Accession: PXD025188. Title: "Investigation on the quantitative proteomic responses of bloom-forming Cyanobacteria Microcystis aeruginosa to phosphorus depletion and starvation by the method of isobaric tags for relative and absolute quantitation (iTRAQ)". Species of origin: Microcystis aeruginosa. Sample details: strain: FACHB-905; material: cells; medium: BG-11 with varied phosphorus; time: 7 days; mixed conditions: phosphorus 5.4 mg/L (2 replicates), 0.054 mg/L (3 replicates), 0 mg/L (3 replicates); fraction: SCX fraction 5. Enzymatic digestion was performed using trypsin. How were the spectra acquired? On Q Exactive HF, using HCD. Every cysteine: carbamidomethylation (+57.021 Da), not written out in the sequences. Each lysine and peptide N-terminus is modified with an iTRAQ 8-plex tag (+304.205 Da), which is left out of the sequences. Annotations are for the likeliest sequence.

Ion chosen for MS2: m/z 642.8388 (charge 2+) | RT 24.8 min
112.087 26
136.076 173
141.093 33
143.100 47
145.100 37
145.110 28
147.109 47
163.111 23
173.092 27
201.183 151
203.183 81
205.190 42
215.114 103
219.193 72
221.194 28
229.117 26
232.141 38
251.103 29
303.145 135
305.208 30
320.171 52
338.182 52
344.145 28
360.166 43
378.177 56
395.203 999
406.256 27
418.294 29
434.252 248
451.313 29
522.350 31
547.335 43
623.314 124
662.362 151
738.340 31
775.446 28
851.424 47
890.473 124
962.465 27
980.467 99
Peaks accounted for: 395.20 (y3+) | 434.25 (b1+) | 136.08 (Imm-Y) | 662.36 (b3+) | 890.47 (b5+) | 623.31 (y5+) | 215.11 (y2-NH3+) | 378.18 (y3-NH3+) | 320.17 (internal-YR) | 851.42 (y7+) | 547.34 (b2+) | 232.14 (y2+) | 738.34 (y6+) | 775.45 (b4+) | 344.15 (internal-DLD) | 406.26 (a1+) | 229.12 (internal-ID) | 112.09 (Imm-R-NH3)
Candidate: EIDLDYRG
Confidence: 99%
Modifications: only the fixed ones | Calculated monoisotopic mass: 1283.6664 Da | Mass error: -2.6 ppm | Bond coverage: 6 of 7 | Source protein: Uncharacterized protein (MAE_18780, B0JWM0) | Residues: 118-125 | Organism: Microcystis aeruginosa | Neutral mass: 1283.663 Da